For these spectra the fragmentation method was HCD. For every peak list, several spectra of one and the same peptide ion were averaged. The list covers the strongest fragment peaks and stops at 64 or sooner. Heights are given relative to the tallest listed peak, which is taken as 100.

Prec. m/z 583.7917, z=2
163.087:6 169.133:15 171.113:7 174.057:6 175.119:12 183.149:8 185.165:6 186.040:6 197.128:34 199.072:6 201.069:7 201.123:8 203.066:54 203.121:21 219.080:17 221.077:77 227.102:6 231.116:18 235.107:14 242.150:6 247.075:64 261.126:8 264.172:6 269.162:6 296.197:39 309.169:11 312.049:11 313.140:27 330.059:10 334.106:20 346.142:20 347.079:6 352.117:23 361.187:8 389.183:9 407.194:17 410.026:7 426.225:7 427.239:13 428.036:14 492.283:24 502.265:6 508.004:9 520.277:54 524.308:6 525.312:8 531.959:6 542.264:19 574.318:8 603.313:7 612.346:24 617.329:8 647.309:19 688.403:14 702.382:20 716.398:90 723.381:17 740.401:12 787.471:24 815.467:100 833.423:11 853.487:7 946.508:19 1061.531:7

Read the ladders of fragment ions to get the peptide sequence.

Neutral precursor mass: 1165.569 Da, from m/z 583.7917 at charge 2+.

y ladder from the C-terminus, baseline water + proton = 19.018:
y2 221.077: +202.059 = a gap that may be A + M, or C + V, or D + S (this step gives no order)
y3 352.117: +131.040 = M
y(n) 647.309: +295.192 = an unassigned stretch
Delta mass, final y ion to intact peptide (MH+): 519.27 = an unassigned stretch

The b series is read from the N-terminus and starts from a proton (1.007):
b(n) 407.194: +406.187 = an unassigned stretch
b(n) 520.277: +113.083 = L/I
b(n) 617.329: +97.052 = P
b(n) 716.398: +99.069 = V
b(n) 815.467: +99.069 = V
b(n) 946.508: +131.041 = M
b(n) 1061.531: +115.023 = D
What remains between the final b ion and the whole peptide (MH+, less water)? 87.03 = S

The steps fix (406.187 Da)LPVVMDS, where a mass stands for residues that they leave open. Leu and Ile weigh the same, so both are written L.

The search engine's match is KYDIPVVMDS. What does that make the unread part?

406.187: KYD, 406.185 by calculation
Total: 1165.569 Da calculated, 1165.569 Da from the precursor.

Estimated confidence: very high, 99%
Identified fragments: PV-CO internal 169.133; PV internal 197.128; y2-H2O 203.066; VM-CO internal 203.121; MD-CO internal 219.080; y2 221.077; VM internal 231.116; MD internal 247.075; a2 264.172; PVV internal 296.197; b5^2+ 309.169; y3-H2O 334.106; VMD internal 346.142; y3 352.117; b3-H2O 389.183; b3 407.194; PVVM internal 427.239; a4 492.283; b4-H2O 502.265; b4 520.277; PVVMD internal 542.264; b5 617.329; y6 647.309; a6 688.403; b6 716.398; a7 787.471; b7 815.467; b8 946.508; b9 1061.531